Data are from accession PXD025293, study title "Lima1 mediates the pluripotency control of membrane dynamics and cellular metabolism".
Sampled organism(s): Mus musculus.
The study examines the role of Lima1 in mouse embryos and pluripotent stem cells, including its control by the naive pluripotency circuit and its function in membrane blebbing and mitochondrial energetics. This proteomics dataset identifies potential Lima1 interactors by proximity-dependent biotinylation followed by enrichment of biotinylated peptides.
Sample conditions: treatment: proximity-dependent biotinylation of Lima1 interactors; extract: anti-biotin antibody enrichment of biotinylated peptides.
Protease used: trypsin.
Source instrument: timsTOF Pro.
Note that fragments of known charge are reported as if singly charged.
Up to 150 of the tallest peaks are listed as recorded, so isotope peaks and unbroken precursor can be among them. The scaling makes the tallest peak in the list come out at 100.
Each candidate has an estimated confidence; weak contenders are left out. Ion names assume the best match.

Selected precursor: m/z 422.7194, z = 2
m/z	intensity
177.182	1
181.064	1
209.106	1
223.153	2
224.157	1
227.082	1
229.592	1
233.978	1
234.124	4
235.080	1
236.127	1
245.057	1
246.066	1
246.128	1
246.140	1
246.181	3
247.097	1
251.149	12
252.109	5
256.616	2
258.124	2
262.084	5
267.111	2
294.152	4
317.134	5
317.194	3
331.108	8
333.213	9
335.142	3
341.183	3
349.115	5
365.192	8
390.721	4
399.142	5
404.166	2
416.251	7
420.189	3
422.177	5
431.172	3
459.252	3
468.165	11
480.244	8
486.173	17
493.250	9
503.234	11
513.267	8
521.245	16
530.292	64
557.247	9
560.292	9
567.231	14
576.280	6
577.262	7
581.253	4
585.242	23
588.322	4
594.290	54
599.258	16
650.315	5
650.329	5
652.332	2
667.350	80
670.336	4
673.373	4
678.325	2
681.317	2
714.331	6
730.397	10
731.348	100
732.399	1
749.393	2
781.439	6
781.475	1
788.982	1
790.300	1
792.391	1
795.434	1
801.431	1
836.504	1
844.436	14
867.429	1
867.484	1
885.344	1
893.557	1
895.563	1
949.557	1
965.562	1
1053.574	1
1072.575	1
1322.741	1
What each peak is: 731.348 y(6), 667.350 y(6)-64, 530.292 y(5)-64, 594.290 y(5), 486.173 HNM(ox)S internal, 599.258 b(5), 844.436 p, 251.149 b(2), 333.213 y(3), 365.192 b(3), 331.108 NM(ox)S-18 internal, 480.244 y(4), 577.262 y(5)-17, 416.251 y(4)-64, 576.280 y(5)-18, 349.115 NM(ox)S internal, 399.142 HNM(ox) internal, 581.253 b(5)-18, 390.721 p-64^2, 246.181 y(2), 256.616 b(4)^2, 223.153 a(2)
ID: IHNM(ox)SVK
Assignment confidence: almost certain, 99%
Runners-up: none
PTMs: oxidation on M4
Molecular formula: C35H61N11O11S
Calculated monoisotopic mass: 843.4273 Da
Precursor mass error: -3.6 ppm
Backbone bonds with an ion: 5 of 6
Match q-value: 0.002
Protein: 26S proteasome non-ATPase regulatory subunit 3 (Psmd3, P14685)
Residues: 482-488
Measured neutral mass: 843.424 Da
Termini: one end was not made by the enzyme